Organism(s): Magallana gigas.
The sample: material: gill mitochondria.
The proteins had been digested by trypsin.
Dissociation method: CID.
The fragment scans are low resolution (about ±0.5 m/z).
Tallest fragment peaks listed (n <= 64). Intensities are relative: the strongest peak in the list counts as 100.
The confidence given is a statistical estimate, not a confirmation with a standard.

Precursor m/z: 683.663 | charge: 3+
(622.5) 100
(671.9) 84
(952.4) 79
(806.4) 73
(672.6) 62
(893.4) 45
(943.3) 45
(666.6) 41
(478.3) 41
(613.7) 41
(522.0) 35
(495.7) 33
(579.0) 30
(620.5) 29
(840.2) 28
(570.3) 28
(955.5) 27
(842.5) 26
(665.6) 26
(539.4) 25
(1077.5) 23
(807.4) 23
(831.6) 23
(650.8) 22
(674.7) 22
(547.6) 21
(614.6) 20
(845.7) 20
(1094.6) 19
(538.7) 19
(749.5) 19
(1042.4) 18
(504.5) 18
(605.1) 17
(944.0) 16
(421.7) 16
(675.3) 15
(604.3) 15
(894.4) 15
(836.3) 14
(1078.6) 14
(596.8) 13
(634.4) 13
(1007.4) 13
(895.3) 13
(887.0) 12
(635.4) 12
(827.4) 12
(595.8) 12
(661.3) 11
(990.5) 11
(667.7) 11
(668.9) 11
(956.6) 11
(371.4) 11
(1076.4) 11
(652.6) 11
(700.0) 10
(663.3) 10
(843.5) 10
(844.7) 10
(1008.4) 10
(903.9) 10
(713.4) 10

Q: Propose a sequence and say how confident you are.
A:
#1 KNQPNMEISNSGDSWTIK - 99%

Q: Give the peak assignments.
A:
  371.4 b3
  421.7 b7++
  478.3 b8++
  504.5 y9++
  522.0 b9++
  579.0 b10++
  604.3 y11++
  622.5 b11++
  634.4 y5
  650.8 b12++
  668.9 y12++
  713.4 b6
  749.5 y6
  806.4 y7
  807.4 y7 isotope
  840.2 y15++
  842.5 b7
  843.5 b7 isotope
  893.4 y8
  894.4 y8 isotope
  903.9 y16++
  952.4 b17++
  955.5 b8
  956.6 b8 isotope
  1007.4 y9
  1008.4 y9 isotope
  1042.4 b9
  1094.6 y10

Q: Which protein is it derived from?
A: Fatty acid-binding protein, liver (A0A8W8K2V5), residues 56 to 73; it is shared, with other genes numbering 3.

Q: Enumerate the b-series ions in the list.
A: b3, b6, b7, b8, b9, b10, b11, b12 and b17.

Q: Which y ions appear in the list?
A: y5, y6, y7, y8, y9, y10, y11, y12, y15 and y16.